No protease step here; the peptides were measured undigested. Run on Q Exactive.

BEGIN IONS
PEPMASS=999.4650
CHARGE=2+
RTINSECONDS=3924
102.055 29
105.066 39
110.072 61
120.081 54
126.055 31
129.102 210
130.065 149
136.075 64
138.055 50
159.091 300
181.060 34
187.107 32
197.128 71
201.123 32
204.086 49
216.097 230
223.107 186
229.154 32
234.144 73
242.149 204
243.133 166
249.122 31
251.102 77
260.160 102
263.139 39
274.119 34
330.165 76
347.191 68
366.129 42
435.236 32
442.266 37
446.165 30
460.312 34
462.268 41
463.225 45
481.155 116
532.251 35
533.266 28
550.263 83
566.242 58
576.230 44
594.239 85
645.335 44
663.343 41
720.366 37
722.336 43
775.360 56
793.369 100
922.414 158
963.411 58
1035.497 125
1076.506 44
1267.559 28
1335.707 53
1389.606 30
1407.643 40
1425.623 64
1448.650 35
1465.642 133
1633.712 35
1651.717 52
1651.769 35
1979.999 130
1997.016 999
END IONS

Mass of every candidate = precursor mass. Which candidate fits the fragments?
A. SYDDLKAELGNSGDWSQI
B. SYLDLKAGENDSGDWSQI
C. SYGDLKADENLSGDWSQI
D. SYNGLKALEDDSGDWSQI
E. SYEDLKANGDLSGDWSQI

Final answer: A, SYDDLKAELGNSGDWSQI. How many b and y ions match? 15 for A, 6 for B, 6 for C, 7 for D and 6 for E.

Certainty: fairly confident
Identified fragments: {"imm E": 102.055, "imm Y": 136.075, "imm W": 159.091, "a(2)": 223.107, "y(2)-18": 242.149, "y(2)-17": 243.133, "b(2)": 251.102, "y(2)": 260.160, "y(3)-17": 330.165, "y(3)": 347.191, "b(3)": 366.129, "internal-LKAE": 442.266, "internal-SGDW": 446.165, "b(4)": 481.155, "y(4)": 533.266, "a(5)": 566.242, "b(5)-18": 576.230, "b(5)": 594.239, "b(6)": 722.336, "b(7)-18": 775.360, "b(7)": 793.369, "b(8)": 922.414, "y(9)": 963.411, "b(9)": 1035.497, "y(10)": 1076.506, "b(14)": 1465.642, "b(15)-18": 1633.712, "b(15)": 1651.717}